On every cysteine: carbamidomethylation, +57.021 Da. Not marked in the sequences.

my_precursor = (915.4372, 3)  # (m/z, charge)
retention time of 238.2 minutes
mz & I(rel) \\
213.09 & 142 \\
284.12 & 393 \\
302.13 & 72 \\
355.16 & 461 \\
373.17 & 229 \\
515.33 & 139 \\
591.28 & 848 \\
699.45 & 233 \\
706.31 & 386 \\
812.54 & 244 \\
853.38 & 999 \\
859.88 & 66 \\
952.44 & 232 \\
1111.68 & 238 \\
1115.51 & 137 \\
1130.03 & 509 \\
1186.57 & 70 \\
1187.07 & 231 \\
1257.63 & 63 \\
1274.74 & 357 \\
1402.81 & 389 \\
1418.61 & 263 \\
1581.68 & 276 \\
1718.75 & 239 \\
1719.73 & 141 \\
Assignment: ETAALGAWLIHYSTDYVFDGSGSQR (prob. 0.99)
Mods: none; Formula: C123H178N32O40; Precursor error: +0.7 ppm; Share of listed intensity explained: 73%; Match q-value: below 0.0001; Protein match: dTDP-4-dehydrorhamnose reductase (rfbD, Q88LZ2); Protein positions: 92-116; Taxon: Pseudomonas putida; Precursor neutral mass: 2743.290 Da
Ions assigned: 591.28 -> y6, 706.31 -> y7, 853.38 -> y8, 952.44 -> y9, 1115.51 -> y10, 1418.61 -> y13, 1581.68 -> y14, 1718.75 -> y15, 859.88 -> y15^2, 1130.03 -> y20^2, 1186.57 -> y21^2, 1257.63 -> y23^2, 302.13 -> b3, 373.17 -> b4, 213.09 -> b2-H2O, 284.12 -> b3-H2O, 355.16 -> b4-H2O

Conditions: The specimen is from Pseudomonas putida KT2440. Sample details: strain: PaW85 (KT2440 isogenic); material: whole cells; genotype: rluA deletion; medium: M9 glucose + casamino acids; time: mid-log phase. Peptides were generated by digestion with trypsin. The instrument in this experiment was LTQ Orbitrap XL.